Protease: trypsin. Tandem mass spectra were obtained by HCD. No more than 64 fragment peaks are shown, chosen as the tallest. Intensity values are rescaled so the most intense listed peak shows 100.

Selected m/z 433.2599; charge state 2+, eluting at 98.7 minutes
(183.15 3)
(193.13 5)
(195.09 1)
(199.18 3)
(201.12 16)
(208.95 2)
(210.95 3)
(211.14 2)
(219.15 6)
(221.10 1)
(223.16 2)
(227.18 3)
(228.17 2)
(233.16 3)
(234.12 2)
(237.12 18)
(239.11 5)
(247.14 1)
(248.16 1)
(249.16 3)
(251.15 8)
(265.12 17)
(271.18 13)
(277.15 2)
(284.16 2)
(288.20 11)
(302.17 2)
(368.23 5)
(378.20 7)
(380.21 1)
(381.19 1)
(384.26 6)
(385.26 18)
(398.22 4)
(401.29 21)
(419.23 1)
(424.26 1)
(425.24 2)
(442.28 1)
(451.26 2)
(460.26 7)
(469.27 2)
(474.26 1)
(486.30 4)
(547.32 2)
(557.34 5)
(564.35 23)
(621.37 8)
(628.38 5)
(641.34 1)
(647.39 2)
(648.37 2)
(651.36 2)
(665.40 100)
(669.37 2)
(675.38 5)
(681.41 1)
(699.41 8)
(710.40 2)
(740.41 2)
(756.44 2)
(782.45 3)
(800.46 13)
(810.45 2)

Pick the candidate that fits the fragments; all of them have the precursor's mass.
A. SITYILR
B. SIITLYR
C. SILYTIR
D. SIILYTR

Option A: SITYILR. Matched fragment ions of the b and y series: 6 for A, 2 for B, 3 for C and 2 for D.

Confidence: 99%
Ions assigned:
m/z 665.40: y5+
m/z 564.35: y4+
m/z 401.29: y3+
m/z 237.12: int(TY-CO)
m/z 265.12: int(TY)
m/z 201.12: b2+
m/z 271.18: y2-NH3+
m/z 288.20: y2+
m/z 378.20: int(ITY)
m/z 384.26: y3-NH3+
m/z 227.18: int(IL)
m/z 199.18: int(IL-CO)
m/z 249.16: int(YI-CO)
m/z 647.39: y5-H2O+
m/z 648.37: y5-NH3+
m/z 284.16: b3-H2O+
m/z 302.17: b3+
m/z 277.15: int(YI)
m/z 547.32: y4-NH3+
m/z 424.26: p-H2O++
Another precursor seems to contribute: VFLHTAAATPLR/3 at m/z 432.92, with b2+ 247.14, y3+ 385.26, y4+ 486.30, y5+ 557.34, y6+ 628.38, b6+ 669.37, y7+ 699.41, b7+ 740.41, y8+ 800.46